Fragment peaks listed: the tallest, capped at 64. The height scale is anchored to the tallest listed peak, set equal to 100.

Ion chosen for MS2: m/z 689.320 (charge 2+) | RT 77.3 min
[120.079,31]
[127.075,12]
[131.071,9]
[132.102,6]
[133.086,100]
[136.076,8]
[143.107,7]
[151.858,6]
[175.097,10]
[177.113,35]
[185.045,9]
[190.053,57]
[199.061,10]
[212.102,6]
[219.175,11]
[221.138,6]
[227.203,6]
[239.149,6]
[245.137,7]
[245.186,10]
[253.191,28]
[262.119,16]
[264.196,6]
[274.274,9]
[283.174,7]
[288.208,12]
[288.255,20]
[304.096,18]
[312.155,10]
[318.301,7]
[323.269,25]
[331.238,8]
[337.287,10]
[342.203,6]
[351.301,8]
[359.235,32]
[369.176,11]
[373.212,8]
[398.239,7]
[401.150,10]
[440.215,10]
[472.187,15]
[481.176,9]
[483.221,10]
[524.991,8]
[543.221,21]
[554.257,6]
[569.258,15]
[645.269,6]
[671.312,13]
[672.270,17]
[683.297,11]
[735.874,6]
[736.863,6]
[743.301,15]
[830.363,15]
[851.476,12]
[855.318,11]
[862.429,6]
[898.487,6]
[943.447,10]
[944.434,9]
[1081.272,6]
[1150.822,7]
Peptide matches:
  [Acetyl]-M[Oxidation]NPAAEAEFNIL	confident, 99%
Modifications: acetylation on the N-terminus and oxidation on M1; Matched intensity: 30%; Cleavages seen: 9 of 11; Residues the ladder does not order: E8-N10
Identified fragments: 120.079 immonium F, 132.102 y1, 190.053 b1, 245.186 y2, 304.096 b2, 342.203 y3-NH3, 369.176 int(PAAE), 401.150 b3, 440.215 int(PAAEA), 472.187 b4, 543.221 b5, 569.258 int(PAAEAE), 672.270 b6, 743.301 b7, 855.318 b8-NH3

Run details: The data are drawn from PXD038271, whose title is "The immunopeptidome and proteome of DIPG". Origin (species): Homo sapiens. Immunopeptidomics of patient-derived diffuse intrinsic pontine glioma (DIPG) cell lines to find HLA class I-presented peptide targets for immunotherapy. Four HLA-A*02:01-positive cell lines were lysed and HLA complexes captured sequentially, first with the anti-HLA-A2 antibody BB7.2, then with the pan class I antibody W6/32, giving one run per antibody per line. The peptides were analyzed without enzymatic digestion.